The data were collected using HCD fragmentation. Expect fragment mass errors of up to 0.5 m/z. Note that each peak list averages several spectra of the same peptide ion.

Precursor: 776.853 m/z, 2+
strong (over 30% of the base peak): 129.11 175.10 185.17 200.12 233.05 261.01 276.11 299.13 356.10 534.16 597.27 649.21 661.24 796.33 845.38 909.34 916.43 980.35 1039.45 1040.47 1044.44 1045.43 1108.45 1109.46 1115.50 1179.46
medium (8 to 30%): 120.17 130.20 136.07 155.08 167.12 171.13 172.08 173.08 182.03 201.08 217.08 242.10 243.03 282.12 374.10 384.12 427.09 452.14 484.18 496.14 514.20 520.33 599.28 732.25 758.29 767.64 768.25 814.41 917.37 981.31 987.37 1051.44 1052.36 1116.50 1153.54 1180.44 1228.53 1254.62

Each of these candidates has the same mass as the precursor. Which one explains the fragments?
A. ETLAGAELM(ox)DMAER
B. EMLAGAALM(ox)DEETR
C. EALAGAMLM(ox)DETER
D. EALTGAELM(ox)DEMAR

Candidate B, EMLAGAALM(ox)DEETR.

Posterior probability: 0.99
What each peak is:
- 175.10: y1
- 233.05: a2
- 243.03: b2-H2O
- 261.01: b2
- 276.11: y2
- 356.10: b3-H2O
- 374.10: b3
- 427.09: b4-H2O
- 484.18: b5-H2O
- 534.16: y4
- 649.21: y5
- 767.64: prec-H2O²⁺
- 796.33: y6
- 909.34: y7
- 980.35: y8
- 981.31: y8 isotope
- 1051.44: y9
- 1052.36: y9 isotope
- 1108.45: y10
- 1109.46: y10 isotope
- 1179.46: y11
- 1180.44: y11 isotope